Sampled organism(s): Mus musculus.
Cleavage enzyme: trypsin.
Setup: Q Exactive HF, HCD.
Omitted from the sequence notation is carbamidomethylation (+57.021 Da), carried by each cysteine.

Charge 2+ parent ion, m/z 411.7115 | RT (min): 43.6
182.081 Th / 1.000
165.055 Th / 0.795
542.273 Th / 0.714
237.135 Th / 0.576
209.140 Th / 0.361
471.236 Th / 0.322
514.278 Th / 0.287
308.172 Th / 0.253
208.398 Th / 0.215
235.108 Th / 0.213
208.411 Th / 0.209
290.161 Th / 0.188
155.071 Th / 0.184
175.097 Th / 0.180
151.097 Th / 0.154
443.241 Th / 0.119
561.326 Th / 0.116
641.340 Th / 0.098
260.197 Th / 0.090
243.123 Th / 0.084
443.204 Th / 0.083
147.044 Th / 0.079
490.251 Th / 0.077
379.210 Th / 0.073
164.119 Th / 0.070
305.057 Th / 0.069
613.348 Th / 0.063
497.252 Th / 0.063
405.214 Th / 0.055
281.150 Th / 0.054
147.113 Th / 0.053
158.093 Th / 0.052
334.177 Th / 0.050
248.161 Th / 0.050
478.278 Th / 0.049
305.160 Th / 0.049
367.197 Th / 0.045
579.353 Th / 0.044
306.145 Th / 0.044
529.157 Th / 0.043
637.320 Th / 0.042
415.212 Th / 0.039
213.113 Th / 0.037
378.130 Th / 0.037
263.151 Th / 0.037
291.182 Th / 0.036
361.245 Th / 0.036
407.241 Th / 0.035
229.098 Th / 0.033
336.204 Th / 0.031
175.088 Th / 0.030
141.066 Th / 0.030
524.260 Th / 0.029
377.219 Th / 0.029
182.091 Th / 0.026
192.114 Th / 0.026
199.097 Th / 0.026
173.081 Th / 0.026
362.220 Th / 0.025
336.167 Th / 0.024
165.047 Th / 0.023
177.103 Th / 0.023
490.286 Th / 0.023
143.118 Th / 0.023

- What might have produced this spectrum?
  HVAYAVY
ID confidence: 0.95
Could also be: none

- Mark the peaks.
  182.08 [y1+] | 209.14 [a2+] | 235.11 [internal AY] | 237.14 [b2+] | 281.15 [y2+] | 290.16 [b3-H2O+] | 306.15 [internal AYA] | 308.17 [b3+] | 334.18 [y3-H2O+] | 405.21 [internal VAYA] | 443.24 [a4+] | 471.24 [b4+] | 514.28 [a5+] | 524.26 [b5-H2O+] | 542.27 [b5+] | 613.35 [a6+] | 641.34 [b6+]

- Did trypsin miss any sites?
  None present.

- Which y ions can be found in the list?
  y1 and y2.

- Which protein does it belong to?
  Murinoglobulin-1 (Mug1, P28665), residues 436 to 442 (other genes whose proteins hold it: 1).

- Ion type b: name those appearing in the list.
  b2, b3, b4, b5 and b6.